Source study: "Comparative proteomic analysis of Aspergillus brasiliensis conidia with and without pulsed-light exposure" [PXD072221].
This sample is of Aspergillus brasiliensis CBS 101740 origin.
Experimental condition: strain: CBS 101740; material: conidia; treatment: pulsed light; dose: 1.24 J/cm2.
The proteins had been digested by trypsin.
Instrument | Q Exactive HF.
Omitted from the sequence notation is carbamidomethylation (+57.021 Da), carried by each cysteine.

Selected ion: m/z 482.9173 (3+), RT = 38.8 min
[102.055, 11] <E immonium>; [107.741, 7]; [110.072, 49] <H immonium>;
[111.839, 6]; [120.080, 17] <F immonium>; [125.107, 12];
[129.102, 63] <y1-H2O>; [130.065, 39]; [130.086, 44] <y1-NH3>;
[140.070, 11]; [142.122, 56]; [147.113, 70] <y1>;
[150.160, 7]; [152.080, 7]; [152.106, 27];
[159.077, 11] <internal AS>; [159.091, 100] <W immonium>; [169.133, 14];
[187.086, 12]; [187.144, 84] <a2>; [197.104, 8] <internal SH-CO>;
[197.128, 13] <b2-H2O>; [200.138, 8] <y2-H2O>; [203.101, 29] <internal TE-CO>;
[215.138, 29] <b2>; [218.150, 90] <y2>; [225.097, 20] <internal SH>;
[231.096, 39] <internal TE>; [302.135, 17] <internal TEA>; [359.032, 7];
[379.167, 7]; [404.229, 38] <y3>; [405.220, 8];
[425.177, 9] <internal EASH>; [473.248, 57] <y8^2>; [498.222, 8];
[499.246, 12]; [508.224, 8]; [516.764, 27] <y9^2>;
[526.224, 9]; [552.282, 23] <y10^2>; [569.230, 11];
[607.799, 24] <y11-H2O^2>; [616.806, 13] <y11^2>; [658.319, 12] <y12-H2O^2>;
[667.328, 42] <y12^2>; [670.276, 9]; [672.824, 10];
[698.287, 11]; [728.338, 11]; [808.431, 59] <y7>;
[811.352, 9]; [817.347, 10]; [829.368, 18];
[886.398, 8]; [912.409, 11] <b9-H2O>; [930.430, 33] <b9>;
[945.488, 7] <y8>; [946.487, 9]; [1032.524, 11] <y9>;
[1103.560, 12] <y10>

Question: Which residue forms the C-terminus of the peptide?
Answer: K = lysine.

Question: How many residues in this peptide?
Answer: 13 residues.

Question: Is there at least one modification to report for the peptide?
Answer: No.

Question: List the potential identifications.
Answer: {"LTEASHGSFLWAK": 0.99}

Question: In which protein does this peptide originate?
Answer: Nephrocystin 3-like N-terminal domain-containing protein (ASPBRDRAFT_211648, A0A1L9U3L0), residues 518 to 530.

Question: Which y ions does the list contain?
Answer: y1, y2, y3, y7, y8, y9, y10, y11 and y12.

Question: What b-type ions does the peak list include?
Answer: b2 and b9.

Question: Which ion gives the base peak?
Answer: The peak at m/z 159.091 is the ion W immonium, which here means the immonium ion of tryptophan.